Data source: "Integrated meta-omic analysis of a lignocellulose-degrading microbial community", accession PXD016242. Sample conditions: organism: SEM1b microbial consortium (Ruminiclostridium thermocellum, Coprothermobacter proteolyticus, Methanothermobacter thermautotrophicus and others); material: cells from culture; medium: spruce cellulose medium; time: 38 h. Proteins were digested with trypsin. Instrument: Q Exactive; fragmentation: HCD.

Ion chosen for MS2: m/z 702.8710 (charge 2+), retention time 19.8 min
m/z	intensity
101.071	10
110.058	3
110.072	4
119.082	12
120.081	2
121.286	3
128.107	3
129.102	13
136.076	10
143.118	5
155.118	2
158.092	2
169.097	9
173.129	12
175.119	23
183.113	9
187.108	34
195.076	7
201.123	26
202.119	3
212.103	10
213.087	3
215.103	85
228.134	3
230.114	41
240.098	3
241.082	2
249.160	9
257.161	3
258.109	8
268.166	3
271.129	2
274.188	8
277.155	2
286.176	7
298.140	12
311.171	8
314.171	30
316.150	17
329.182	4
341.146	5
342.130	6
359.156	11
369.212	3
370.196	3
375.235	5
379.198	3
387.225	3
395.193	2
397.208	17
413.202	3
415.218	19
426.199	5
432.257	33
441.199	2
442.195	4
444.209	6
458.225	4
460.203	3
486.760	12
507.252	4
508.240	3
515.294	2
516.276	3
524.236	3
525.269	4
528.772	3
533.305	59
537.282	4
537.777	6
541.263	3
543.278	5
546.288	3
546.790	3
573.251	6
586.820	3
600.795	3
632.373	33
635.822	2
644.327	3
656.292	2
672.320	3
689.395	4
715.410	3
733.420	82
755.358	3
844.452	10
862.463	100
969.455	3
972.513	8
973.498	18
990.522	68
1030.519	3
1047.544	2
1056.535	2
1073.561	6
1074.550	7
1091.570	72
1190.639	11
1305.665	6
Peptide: VDVTQETVTGTVR [confident, 99%]
PTMs: none
Intensity explained: 84%
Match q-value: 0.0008
Protein: Argininosuccinate synthase (argG, A3DBU1)
Location: 331-343
Organism: Acetivibrio thermocellus
Precursor neutral mass: 1403.727 Da
Termini: one end was not made by the enzyme
Residues the ladder does not order: none
Peak assignments:
* 101.07 = Q immonium
* 158.09 = y1-NH3
* 173.13 = internal-VT-CO
* 175.12 = y1
* 183.11 = internal-VT-H2O
* 187.11 = a2
* 201.12 = internal-VT
* 202.12 = internal-TQ-CO
* 212.10 = internal-TQ-H2O
* 215.10 = b2
* 230.11 = internal-TQ
* 240.10 = internal-QE-H2O
* 257.16 = y2-NH3
* 258.11 = internal-QE
* 274.19 = y2
* 286.18 = a3
* 298.14 = internal-DVT-H2O
* 311.17 = internal-VTQ-H2O
* 314.17 = b3
* 316.15 = internal-DVT
* 329.18 = internal-VTQ
* 341.15 = internal-TQE-H2O
* 359.16 = internal-TQE
* 375.24 = y3
* 387.23 = a4
* 397.21 = b4-H2O
* 415.22 = b4
* 432.26 = y4
* 444.21 = internal-DVTQ
* 458.23 = internal-VTQE
* 460.20 = internal-TQET
* 486.76 = y9-H2O^2+
* 515.29 = y5-H2O
* 516.28 = y5-NH3
* 525.27 = b5-H2O
* 533.31 = y5
* 537.28 = y10-H2O^2+
* 537.78 = y10-NH3^2+
* 543.28 = b5
* 546.29 = y10^2+
* 546.79 = y10^2+ iso1
* 586.82 = y11-H2O^2+
* 632.37 = y6
* 644.33 = y12-H2O^2+
* 672.32 = b6
* 715.41 = y7-H2O
* 733.42 = y7
* 755.36 = b7-H2O
* 844.45 = y8-H2O
* 862.46 = y8
* 972.51 = y9-H2O
* 990.52 = y9
* 1073.56 = y10-H2O
* 1074.55 = y10-NH3
* 1091.57 = y10
* 1190.64 = y11
* 1305.67 = y12